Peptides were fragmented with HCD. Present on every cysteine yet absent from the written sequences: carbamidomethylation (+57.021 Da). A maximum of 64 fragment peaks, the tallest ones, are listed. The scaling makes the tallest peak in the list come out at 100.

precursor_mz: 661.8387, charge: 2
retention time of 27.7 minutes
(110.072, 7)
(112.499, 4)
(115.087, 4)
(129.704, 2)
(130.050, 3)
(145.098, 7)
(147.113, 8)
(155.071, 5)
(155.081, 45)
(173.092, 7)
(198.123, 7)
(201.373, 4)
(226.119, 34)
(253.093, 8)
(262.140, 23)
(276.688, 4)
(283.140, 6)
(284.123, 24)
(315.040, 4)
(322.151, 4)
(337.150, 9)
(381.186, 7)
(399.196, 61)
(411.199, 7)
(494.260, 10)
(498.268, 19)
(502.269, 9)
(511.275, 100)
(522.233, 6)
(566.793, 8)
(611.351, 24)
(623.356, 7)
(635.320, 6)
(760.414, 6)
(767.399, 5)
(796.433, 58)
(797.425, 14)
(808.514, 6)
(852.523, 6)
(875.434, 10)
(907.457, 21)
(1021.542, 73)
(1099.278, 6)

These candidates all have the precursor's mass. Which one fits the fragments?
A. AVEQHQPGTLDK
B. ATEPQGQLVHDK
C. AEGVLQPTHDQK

It's B: ATEPQGQLVHDK. The b and y ion matches total 2 for A, 9 for B and 2 for C.

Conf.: high
Marked peaks: 511.275 [y_9^2+], 1021.542 [y_9], 399.196 [y_3], 796.433 [y_7], 155.081 [b_2-H2O], 226.119 [internal PQ], 284.123 [b_3-H2O], 611.351 [y_5], 262.140 [y_2], 907.457 [b_9-NH3], 498.268 [y_4], 502.269 [y_9-H2O^2+], 253.093 [internal HD], 147.113 [y_1], 566.793 [y_10-H2O^2+], 173.092 [b_2], 411.199 [internal PQGQ], 198.123 [internal PQ-CO], 145.098 [a_2], 623.356 [internal PQGQLV], 110.072 [Imm-H], 381.186 [y_3-H2O], 283.140 [internal PQG]